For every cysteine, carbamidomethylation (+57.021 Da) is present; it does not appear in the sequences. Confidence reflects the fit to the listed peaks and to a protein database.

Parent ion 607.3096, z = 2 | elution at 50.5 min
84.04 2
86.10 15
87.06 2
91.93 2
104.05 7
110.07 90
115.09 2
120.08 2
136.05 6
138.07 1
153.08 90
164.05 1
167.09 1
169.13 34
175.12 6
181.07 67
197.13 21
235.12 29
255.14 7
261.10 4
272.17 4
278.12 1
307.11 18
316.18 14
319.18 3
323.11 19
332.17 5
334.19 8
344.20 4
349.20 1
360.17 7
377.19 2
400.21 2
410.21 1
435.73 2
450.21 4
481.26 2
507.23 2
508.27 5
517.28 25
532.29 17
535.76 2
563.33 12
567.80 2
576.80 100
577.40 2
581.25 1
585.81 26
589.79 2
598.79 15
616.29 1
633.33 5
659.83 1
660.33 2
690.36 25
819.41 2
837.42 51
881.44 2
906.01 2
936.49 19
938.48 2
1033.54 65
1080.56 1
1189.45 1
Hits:
- [+43.0058]-HPVFGTPYPR - 0.99
Mods: carbamylation on the N-terminus; Monoisotopic mass: 1212.6040 Da; Bonds covered: 8 of 9; Protein: Arginine-glutamic acid dipeptide repeats protein (RERE, Q9P2R6); Residues: 1492-1501; Species: Homo sapiens
Marked peaks: imm H = 110.07 | imm F = 120.08 | a1 = 153.08 | internal PV-CO = 169.13 | y1 = 175.12 | b1 = 181.07 | internal PV = 197.13 | y2-NH3 = 255.14 | y2 = 272.17 | b2 = 278.12 | internal PVF = 344.20 | a3 = 349.20 | b3 = 377.19 | y7-H2O++ = 410.21 | y9-H2O++ = 508.27 | y9++ = 517.28 | y4 = 532.29 | p-NH3++ = 598.79 | y5 = 633.33 | y6 = 690.36 | y7-H2O = 819.41 | y7 = 837.42 | y8 = 936.49 | y9 = 1033.54

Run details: Taxonomy: Homo sapiens. The proteins had been digested by trypsin. Peptides were fragmented with HCD.